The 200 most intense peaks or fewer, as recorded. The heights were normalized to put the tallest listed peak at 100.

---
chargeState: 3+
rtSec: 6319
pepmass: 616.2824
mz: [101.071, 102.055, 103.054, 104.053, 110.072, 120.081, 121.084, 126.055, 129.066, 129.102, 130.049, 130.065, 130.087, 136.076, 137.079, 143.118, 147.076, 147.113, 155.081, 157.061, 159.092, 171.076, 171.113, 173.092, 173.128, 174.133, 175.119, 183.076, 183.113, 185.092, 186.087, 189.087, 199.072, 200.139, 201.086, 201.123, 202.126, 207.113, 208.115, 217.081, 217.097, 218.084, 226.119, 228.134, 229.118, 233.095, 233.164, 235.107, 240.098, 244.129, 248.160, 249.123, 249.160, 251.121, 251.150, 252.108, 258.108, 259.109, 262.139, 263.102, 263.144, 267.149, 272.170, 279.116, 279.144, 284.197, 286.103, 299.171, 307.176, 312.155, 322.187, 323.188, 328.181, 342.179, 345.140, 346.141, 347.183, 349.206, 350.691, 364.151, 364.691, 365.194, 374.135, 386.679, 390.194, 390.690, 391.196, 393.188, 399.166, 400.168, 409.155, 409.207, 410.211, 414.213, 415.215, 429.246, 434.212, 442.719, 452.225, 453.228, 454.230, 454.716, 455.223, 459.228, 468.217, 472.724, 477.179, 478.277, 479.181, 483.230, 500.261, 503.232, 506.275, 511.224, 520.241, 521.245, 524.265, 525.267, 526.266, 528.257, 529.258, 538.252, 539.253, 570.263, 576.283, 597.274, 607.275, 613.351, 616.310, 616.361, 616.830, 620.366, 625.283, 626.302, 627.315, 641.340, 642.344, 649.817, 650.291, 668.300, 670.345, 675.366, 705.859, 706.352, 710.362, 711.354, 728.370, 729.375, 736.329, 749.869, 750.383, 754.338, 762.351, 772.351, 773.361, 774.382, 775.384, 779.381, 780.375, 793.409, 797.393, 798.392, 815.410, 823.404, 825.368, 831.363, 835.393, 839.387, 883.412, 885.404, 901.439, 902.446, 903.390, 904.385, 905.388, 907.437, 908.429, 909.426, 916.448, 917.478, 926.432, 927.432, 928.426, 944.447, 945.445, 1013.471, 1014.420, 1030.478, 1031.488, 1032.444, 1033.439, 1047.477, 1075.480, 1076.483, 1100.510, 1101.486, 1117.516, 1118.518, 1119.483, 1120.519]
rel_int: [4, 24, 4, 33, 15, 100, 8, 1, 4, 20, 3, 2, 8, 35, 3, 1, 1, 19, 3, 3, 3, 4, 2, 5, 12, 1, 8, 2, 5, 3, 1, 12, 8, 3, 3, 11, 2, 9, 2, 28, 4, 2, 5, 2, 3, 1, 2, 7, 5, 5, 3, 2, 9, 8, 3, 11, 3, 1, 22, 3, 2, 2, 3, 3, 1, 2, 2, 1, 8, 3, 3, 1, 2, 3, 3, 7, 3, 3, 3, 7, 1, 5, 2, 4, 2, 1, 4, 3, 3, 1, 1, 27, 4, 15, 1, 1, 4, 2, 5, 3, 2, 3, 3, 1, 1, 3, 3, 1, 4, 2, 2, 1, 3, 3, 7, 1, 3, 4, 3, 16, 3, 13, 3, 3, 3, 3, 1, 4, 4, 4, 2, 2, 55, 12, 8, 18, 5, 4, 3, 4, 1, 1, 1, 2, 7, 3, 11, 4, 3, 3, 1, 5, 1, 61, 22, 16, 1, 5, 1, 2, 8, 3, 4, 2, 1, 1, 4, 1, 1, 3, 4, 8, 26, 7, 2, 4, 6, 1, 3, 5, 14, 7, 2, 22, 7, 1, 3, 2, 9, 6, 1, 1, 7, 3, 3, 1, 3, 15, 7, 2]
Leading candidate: YIHNLSSEMFSEFDK
ID confidence: very high
Modifications: none | Bond coverage: 12 of 14 | Protein: Prolactin (PRL, P01236) | Cleavage: one end was not made by the enzyme | Residues whose order the peaks leave open: Y1-H3
Labelled peaks:
102.055 imm(E)
104.053 imm(M)
110.072 imm(H)
120.081 imm(F)
121.084 imm(F) iso1
129.102 y1-H2O
130.087 y1-NH3
136.076 imm(Y)
137.079 imm(Y) iso1
147.113 y1
173.128 internal LS-CO
174.133 internal LS-CO iso1
183.113 internal LS-H2O
189.087 internal SE-CO
199.072 internal SE-H2O
200.139 internal NL-CO
201.123 internal LS
202.126 internal LS iso1
207.113 internal FS-CO
208.115 internal FS-CO iso1
217.081 internal SE
217.097 internal FS-H2O
218.084 internal SE iso1
228.134 internal NL
235.107 internal FS
244.129 y2-H2O
249.160 a2
251.121 internal MF-CO
251.150 internal IH
252.108 internal HN
262.139 y2
263.102 internal FD
263.144 y2 iso1
279.116 internal MF
346.141 internal FSE-H2O
364.151 internal FSE
364.691 b6^2
365.194 internal IHN
386.679 y6^2
391.196 y3-H2O
409.207 y3
410.211 y3 iso1
414.213 b3
415.215 b3 iso1
452.225 internal HNLS
453.228 internal HNLS iso1
472.724 b8^2
478.277 internal IHNL
479.181 internal SEFD
500.261 a4
511.224 b4-NH3
520.241 y4-H2O
521.245 y4-H2O iso1
528.257 b4
529.258 b4 iso1
538.252 y4
539.253 y4 iso1
607.275 y5-H2O
625.283 y5
641.340 b5
642.344 b5 iso1
710.362 b6-H2O
728.370 b6
729.375 b6 iso1
754.338 y6-H2O
772.351 y6
773.361 y6 iso1
797.393 b7-H2O
798.392 b7-H2O iso1
815.410 b7
903.390 y7
904.385 y7 iso1
905.388 y7 iso2
916.448 a8
926.432 b8-H2O
927.432 b8-H2O iso1
944.447 b8
945.445 b8 iso1
1014.420 y8-H2O
1075.480 b9
1076.483 b9 iso1

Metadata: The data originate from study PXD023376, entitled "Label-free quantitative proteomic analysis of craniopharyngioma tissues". The analysed material came from Homo sapiens. Conditions of this sample: material: tumor tissue; clinical group: adamantinomatous craniopharyngioma. Proteolysis was carried out with trypsin. Fragmentation: HCD; instrument: Q Exactive Plus.